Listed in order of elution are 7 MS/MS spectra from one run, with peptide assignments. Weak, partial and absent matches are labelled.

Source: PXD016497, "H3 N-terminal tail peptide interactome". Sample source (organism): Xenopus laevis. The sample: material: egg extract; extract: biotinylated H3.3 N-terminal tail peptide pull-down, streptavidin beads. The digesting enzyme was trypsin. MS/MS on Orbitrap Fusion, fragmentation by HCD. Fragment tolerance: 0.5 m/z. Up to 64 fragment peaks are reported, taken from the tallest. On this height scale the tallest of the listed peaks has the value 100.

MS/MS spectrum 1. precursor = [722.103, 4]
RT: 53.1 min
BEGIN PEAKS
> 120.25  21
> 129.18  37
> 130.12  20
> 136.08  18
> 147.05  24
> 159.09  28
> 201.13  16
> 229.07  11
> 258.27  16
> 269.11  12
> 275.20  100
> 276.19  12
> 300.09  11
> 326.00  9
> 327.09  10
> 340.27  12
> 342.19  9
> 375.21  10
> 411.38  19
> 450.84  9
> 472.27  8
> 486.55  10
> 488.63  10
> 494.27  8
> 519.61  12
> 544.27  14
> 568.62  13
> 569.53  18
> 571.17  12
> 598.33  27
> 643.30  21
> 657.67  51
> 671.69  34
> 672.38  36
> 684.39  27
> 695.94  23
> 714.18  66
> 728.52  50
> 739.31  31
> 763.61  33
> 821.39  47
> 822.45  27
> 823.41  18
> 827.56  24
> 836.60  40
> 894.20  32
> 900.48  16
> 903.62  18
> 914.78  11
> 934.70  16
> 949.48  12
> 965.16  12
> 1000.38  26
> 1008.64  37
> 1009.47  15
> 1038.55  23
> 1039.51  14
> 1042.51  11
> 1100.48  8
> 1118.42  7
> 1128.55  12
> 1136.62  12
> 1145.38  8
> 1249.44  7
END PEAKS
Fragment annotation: 147.05 (y1), 275.20 (y2), 1100.48 (y9), 571.17 (b6), 684.39 (b7), 821.39 (b8), 411.38 (b8++), 598.33 (b12++), 671.69 (b13++), 728.52 (b14++), 836.60 (b16++), 1008.64 (b19++), 1249.44 (y22-NH3++), 900.48 (b9-H2O), 827.56 (b16-H2O++), 472.27 (a5), 129.18 (a1 or y1-H2O), 120.25 (immonium F), 136.08 (immonium Y), 822.45 (b8 iso1)
Top hit: RSGAQAIHPGYGFLSENTEFAELC[+31.9898]KK
Posterior probability: 0.80
Could also be: something unlisted, 0.20

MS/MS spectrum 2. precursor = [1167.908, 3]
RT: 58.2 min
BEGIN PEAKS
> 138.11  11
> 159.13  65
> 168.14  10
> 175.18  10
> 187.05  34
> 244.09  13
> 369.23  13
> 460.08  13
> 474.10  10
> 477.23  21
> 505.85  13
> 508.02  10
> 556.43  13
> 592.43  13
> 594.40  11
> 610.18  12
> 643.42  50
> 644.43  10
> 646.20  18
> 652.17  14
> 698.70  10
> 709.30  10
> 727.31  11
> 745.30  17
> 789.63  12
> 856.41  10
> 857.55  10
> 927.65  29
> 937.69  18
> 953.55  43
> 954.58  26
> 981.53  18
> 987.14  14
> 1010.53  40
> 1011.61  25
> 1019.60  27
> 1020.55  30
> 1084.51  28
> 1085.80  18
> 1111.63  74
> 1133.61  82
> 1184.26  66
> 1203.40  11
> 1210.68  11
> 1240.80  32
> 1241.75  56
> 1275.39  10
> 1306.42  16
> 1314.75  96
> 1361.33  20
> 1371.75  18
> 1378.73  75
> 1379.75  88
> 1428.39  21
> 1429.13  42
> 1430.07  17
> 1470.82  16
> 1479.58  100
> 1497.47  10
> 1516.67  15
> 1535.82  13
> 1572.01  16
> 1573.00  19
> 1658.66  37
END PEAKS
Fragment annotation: 175.18 (y1), 643.42 (y6), 953.55 (y10), 477.23 (y10++), 1010.53 (y11), 505.85 (y11++), 1111.63 (y12), 1210.68 (y13), 1019.60 (y22++), 1084.51 (y23++), 1133.61 (y24++), 1240.80 (y26++), 1378.73 (y28++), 1428.39 (y29++), 1572.01 (y32++), 187.05 (b2), 244.09 (b3), 646.20 (b7), 745.30 (b8), 727.31 (b8-H2O), 159.13 (a2), 556.43 (y12++ or y18+++), 856.41 (y9 or b9-H2O), 644.43 (y6 iso1), 954.58 (y10 iso1), 1011.61 (y11 iso1)
Top hit: SVGDGETVEFDVVEGEKGAEAANVTGPGGVPVKGSR with an M+1 precursor
Posterior probability: 0.70
Could also be: SVGDGETVEFDVVEGEKGAEAAN[+0.9840]VTGPGGVPVKGSR, 0.10; something unlisted, 0.20

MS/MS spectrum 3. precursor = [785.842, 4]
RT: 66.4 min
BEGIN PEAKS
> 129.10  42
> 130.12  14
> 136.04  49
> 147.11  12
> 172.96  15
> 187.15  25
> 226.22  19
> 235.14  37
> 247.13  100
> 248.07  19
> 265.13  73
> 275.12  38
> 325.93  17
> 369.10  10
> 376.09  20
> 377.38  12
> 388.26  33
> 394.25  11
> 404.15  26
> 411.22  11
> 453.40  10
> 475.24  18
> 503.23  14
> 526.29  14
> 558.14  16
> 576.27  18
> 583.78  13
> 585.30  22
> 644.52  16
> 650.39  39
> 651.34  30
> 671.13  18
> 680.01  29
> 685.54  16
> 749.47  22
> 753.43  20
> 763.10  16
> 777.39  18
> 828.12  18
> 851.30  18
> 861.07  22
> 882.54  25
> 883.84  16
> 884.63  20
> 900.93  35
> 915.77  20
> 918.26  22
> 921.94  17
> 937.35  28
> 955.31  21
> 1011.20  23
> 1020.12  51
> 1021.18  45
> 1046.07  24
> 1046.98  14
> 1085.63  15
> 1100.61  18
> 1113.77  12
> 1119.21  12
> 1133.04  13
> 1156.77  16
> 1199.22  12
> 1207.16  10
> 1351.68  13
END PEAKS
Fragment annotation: 147.11 (y1), 388.26 (y3), 503.23 (y4), 650.39 (y5), 325.93 (y5++), 749.47 (y6), 1100.61 (y9), 247.13 (b4++), 129.10 (y1-H2O), 861.07 (y15-H2O++), 275.12 (b2-H2O), 404.15 (b3-H2O), 475.24 (b4-H2O), 576.27 (b5-H2O), 265.13 (a2), 394.25 (a3), 937.35 (y8 or a8), 136.04 (immonium Y)
Top hit: EYEATLEEC[+31.9898]CAKDDPHACYSTVFDKLK
Posterior probability: 0.15
Could also be: EYEATLEECCAKDDPHAC[+31.9898]YSTVFDKLK, 0.15; something unlisted, 0.70

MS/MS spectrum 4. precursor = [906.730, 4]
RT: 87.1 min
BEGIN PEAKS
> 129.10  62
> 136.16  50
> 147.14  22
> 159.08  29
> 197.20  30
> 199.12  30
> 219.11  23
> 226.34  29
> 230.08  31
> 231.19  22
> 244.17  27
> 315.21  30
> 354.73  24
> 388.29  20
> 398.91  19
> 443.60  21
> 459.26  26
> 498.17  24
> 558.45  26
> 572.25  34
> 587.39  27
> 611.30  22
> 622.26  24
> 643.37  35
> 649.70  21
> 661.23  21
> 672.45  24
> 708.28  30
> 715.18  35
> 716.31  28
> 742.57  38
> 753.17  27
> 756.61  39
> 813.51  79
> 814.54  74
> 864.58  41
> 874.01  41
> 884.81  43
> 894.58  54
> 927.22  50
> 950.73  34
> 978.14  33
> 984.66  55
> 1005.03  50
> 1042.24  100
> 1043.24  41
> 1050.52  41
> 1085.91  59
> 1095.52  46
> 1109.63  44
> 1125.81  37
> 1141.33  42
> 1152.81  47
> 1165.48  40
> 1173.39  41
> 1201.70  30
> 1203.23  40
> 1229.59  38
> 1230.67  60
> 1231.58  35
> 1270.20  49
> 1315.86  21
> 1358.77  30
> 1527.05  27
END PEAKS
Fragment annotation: 147.14 (y1), 159.08 (y3++), 388.29 (y4), 459.26 (y5), 572.25 (y6), 643.37 (y7), 756.61 (y8), 813.51 (y9), 1050.52 (y32+++), 1229.59 (b11), 864.58 (b16++), 1042.24 (b19++), 1141.33 (b21++), 1270.20 (b24++), 129.10 (y1-H2O)
Top hit: MVEDAERDGILKPGDTIIEPTSGNTGIGLALAAAVK with an M+1 precursor
Posterior probability: 0.80
Could also be: something unlisted, 0.20

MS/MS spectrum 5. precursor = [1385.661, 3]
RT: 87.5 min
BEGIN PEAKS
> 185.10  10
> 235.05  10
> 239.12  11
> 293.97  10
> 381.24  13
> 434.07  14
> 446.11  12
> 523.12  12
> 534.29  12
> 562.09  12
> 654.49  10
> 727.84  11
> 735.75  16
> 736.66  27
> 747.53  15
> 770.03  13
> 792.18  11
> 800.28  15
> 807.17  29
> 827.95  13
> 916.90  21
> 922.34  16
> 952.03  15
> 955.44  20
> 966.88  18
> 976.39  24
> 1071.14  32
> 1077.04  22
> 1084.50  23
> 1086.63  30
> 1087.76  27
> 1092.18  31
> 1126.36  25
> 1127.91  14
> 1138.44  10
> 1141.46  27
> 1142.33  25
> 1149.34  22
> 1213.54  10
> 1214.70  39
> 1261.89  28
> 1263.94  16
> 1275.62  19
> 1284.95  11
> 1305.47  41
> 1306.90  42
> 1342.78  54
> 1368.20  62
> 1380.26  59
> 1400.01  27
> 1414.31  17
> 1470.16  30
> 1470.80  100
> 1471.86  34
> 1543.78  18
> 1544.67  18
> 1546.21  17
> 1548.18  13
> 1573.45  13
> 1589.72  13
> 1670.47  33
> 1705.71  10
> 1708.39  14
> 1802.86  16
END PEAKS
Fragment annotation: 534.29 (y4), 1470.80 (y13), 807.17 (y15++), 381.24 (b3), 1126.36 (b9), 792.18 (b13++), 1149.34 (b20++), 1214.70 (b21++), 1306.90 (b23++), 1342.78 (b24++), 235.05 (b2-NH3), 1084.50 (b19++ or y9-H2O), 1471.86 (y13 iso1)
Top hit: NHEEEMKDLRNVSTGDVNVEMNAAPGVDLTQLLNNMR with an M+1 precursor
Posterior probability: 0.90

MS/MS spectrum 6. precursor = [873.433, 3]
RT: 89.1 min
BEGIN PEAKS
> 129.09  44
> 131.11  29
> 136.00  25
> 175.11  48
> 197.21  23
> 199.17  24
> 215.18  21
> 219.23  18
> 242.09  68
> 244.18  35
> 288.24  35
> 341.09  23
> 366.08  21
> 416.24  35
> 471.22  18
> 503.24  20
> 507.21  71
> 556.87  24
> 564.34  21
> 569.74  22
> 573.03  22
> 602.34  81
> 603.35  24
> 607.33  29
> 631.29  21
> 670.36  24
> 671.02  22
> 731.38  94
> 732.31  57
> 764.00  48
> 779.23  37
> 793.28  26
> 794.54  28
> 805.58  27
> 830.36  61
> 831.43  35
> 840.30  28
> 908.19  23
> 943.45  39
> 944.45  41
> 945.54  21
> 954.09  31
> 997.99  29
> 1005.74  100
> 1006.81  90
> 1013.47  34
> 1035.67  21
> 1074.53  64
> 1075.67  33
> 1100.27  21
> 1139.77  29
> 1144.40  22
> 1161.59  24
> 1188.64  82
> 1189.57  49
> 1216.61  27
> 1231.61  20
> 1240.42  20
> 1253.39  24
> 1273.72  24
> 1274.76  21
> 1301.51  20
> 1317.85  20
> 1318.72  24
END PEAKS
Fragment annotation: 175.11 (y1), 288.24 (y2), 416.24 (y3), 602.34 (y4), 731.38 (y5), 830.36 (y6), 943.45 (y7), 1216.61 (y10), 1139.77 (y19++), 793.28 (y20+++), 1253.39 (y21++), 242.09 (b2), 341.09 (b3), 607.33 (b5), 1188.64 (b10), 1301.51 (b11), 944.45 (b17++), 603.35 (y4 iso1), 732.31 (y5 iso1), 831.43 (y6 iso1), 1189.57 (b10 iso1)
Top hit: LQVEHPVTEMITGTDLVEWQLR + an aluminium ion in place of three protons (+23.958 Da) (site open)
Posterior probability: 0.90

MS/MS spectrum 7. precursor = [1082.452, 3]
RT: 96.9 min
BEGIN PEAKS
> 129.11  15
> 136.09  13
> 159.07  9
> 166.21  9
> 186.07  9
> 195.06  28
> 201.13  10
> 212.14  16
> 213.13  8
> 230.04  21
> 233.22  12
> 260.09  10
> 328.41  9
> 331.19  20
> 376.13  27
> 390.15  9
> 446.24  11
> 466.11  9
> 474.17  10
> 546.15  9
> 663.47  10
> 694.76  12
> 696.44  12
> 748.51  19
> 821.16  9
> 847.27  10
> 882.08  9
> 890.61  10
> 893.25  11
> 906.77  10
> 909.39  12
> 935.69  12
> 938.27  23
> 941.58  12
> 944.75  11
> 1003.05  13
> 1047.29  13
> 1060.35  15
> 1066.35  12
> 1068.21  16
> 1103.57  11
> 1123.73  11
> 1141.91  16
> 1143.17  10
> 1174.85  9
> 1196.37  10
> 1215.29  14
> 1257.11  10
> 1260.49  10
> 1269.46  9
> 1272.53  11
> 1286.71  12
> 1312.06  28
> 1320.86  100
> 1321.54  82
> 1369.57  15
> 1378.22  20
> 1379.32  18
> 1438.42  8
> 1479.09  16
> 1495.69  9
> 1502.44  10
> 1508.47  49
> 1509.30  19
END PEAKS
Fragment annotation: 331.19 (y2), 166.21 (y2++), 446.24 (y3), 1495.69 (y12), 748.51 (y12++), 938.27 (y15++), 1060.35 (y17++), 1141.91 (y18++), 1215.29 (y19++), 1320.86 (y21++), 1378.22 (y22++), 1508.47 (y24++), 230.04 (b2), 1269.46 (b21++), 212.14 (b2-H2O), 136.09 (immonium Y)
Top hit: TQPYDPNFYDETYDYGGFTMMFDDRR with an M+1 precursor
Posterior probability: 0.85
Could also be: TQPYDPN[+0.9840]FYDETYDYGGFTMMFDDRR, 0.05